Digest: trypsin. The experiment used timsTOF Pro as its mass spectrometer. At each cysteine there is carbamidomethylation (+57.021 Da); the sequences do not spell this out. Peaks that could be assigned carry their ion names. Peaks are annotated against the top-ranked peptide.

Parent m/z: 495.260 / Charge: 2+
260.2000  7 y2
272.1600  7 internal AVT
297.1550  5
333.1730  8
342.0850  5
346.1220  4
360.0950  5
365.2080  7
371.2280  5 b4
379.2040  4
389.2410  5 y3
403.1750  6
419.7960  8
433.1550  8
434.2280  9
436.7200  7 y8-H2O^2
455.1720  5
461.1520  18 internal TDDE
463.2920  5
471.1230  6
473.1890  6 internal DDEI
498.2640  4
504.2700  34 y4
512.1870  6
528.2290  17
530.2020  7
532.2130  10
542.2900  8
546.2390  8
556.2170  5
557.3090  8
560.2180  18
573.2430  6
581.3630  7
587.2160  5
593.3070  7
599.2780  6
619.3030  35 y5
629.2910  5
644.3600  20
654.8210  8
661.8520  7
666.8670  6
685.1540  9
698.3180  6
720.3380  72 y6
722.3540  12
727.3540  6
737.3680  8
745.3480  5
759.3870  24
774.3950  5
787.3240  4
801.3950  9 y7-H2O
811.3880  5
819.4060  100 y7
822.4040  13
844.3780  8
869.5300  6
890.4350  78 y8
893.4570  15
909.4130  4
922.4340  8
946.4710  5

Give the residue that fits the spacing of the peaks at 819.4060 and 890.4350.
The step is 71.0290; alanine (A) has residue mass 71.0371 and matches it.

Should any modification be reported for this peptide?
No reportable modification.

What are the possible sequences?
VAVTDDEIK
Confidence in the match: 0.99
Other contenders: none

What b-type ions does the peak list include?
b4.

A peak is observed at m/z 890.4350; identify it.
m/z 890.4350 corresponds to y8, i.e. the last 8 residues (AVTDDEIK), charge 1+.

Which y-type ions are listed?
y2, y3, y4, y5, y6, y7 and y8.

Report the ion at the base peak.
At m/z 819.4060 the ion is y7, which denotes the last 7 residues (VTDDEIK), charge 1+.